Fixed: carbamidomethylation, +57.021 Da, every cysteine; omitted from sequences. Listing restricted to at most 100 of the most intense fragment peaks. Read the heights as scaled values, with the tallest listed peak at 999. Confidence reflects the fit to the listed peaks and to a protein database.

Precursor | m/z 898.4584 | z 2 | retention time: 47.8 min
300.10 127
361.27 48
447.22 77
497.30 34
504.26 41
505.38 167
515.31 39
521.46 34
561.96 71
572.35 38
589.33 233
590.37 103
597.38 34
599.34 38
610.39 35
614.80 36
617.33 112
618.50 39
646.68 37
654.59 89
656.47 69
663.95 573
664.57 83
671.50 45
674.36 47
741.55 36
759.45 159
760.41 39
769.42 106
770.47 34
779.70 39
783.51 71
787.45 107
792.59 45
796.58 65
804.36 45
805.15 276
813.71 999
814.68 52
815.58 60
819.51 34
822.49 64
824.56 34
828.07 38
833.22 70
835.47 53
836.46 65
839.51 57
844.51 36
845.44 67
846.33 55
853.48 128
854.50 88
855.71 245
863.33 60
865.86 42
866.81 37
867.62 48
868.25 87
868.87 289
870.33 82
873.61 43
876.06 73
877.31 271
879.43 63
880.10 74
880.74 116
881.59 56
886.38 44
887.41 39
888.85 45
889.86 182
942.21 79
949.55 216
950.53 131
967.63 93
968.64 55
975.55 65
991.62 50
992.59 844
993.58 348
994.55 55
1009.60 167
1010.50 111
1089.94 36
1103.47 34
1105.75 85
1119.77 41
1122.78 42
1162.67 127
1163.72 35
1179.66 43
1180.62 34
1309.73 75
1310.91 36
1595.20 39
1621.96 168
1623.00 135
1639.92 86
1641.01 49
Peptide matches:
  GLP[Oxidation]GEFGLP[Oxidation]GPAGPRGER 0.75
Precursor neutral mass: 1794.902 Da
Peak assignments: 361.27 [y3], 505.38 [y10^2], 589.33 [a6], 597.38 [y5-NH3], 599.34 [b6-H2O], 617.33 [b6], 618.50 [b6 13C], 656.47 [b7-H2O], 663.95 [y13^2], 671.50 [y6], 674.36 [b7], 759.45 [a8], 769.42 [b8-H2O], 770.47 [b8-H2O 13C], 787.45 [b8], 813.71 [y16^2], 822.49 [y8-NH3], 839.51 [y8], 870.33 [y17^2], 879.43 [y9-NH3], 991.62 [y10-H2O], 992.59 [y10-NH3], 993.58 [y10-NH3 13C], 1009.60 [y10], 1010.50 [y10 13C], 1105.75 [y11-NH3], 1122.78 [y11], 1162.67 [y12-NH3], 1163.72 [y12-NH3 13C], 1179.66 [y12], 1180.62 [y12 13C], 1309.73 [y13-NH3], 1310.91 [y13-NH3 13C], 1621.96 [b17], 1623.00 [b17 13C]

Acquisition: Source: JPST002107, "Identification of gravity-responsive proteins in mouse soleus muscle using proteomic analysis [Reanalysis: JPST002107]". Organism of origin: Mus musculus. Enzyme used for proteolysis: trypsin. Acquired on LTQ Orbitrap Elite with CID. Fragment masses are of low resolution, good to about 0.5 m/z.